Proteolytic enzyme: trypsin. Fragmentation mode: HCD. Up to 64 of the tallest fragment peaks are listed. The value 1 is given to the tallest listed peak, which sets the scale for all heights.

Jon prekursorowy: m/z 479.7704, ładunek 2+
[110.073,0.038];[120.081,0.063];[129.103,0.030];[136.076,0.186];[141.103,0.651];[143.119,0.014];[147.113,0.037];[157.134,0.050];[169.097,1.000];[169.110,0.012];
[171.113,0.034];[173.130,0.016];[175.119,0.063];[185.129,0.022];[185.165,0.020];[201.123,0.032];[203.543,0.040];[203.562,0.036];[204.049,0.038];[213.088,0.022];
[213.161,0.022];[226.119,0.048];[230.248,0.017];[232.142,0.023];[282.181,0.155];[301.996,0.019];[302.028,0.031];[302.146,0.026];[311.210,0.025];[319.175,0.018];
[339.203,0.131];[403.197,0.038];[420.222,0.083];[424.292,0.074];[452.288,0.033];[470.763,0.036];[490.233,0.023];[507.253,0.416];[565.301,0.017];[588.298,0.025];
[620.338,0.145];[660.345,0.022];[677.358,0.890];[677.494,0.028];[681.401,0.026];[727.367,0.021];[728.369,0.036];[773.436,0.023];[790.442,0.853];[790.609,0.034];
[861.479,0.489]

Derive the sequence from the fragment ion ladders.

The neutral mass of the precursor (m/z 479.7704, 2+) is 957.526 Da.

Series: y; read from: C-terminus; start: water plus a proton (19.018):
y1 175.119: +156.101 = R
y2 232.142: +57.023 = G
y3 319.175: +87.033 = S
y4 420.222: +101.047 = T
y5 507.253: +87.031 = S
y6 620.338: +113.085 = L/I
y7 677.358: +57.020 = G
y8 790.442: +113.084 = L/I
y9 861.479: +71.037 = A
Step from the final y ion to the whole peptide (MH+): 97.05 = P

b ladder, read from the N-terminal end, beginning with a proton (1.007):
b2 169.097: +168.090 = a gap (could be A + P, in either order)
b3 282.181: +113.084 = L/I
b4 339.203: +57.022 = G
b5 452.288: +113.085 = L/I

The matched sequence, PALGLSTSGR, has a theoretical mass of 957.524 Da. Telling L from I takes more than these masses.

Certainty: 0.99
Marked peaks: [(141.103, "a(2)"), (143.119, "int LG-CO"), (157.134, "int AL-CO"), (169.097, "b(2)"), (171.113, "int LG"), (173.130, "int LS-CO"), (175.119, "y(1)"), (185.129, "int AL"), (201.123, "int LS"), (232.142, "y(2)"), (282.181, "b(3)"), (302.146, "y(3)-NH3"), (311.210, "a(4)"), (319.175, "y(3)"), (339.203, "b(4)"), (403.197, "y(4)-NH3"), (420.222, "y(4)"), (424.292, "a(5)"), (452.288, "b(5)"), (470.763, "p-H2O(2+)"), (507.253, "y(5)"), (620.338, "y(6)"), (677.358, "y(7)"), (790.442, "y(8)"), (861.479, "y(9)")]